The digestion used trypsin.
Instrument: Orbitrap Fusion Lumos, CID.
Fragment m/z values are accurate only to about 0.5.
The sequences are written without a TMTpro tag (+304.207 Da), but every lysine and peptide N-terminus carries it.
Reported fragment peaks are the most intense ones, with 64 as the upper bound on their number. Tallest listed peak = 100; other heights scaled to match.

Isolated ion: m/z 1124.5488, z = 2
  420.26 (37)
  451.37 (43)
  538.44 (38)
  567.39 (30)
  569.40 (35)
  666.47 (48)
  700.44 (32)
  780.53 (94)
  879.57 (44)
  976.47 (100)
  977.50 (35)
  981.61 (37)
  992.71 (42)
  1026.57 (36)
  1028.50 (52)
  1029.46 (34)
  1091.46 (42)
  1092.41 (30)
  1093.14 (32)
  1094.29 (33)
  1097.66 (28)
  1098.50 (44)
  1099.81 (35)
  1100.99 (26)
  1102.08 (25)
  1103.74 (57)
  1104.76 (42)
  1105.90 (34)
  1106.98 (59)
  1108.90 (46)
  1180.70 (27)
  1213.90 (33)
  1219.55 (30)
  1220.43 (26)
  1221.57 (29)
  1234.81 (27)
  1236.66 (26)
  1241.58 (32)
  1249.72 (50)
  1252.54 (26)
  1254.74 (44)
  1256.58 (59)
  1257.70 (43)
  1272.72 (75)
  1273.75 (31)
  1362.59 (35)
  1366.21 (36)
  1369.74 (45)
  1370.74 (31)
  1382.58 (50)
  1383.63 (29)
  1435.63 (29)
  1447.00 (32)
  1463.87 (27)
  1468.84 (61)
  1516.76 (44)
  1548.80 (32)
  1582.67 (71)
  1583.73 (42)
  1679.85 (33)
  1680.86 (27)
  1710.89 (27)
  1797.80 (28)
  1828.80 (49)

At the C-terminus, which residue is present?
Residue: arginine (R).

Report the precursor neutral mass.
2247.083 Da; that is (m/z − 1.00728) times 2.

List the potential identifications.
#1 DFVSLYQDFENFYTR (99%)

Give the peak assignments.
m/z 420.26: b1
m/z 567.39: b2
m/z 666.47: b3
m/z 700.44: y5
m/z 976.47: y7
m/z 977.50: y7 isotope
m/z 1091.46: y8
m/z 1092.41: y8 isotope
m/z 1219.55: y9
m/z 1220.43: y9 isotope
m/z 1272.72: b8
m/z 1273.75: b8 isotope
m/z 1382.58: y10
m/z 1383.63: y10 isotope
m/z 1548.80: b10
m/z 1582.67: y12
m/z 1583.73: y12 isotope
m/z 1828.80: y14

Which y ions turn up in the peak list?
y5, y7, y8, y9, y10, y12 and y14.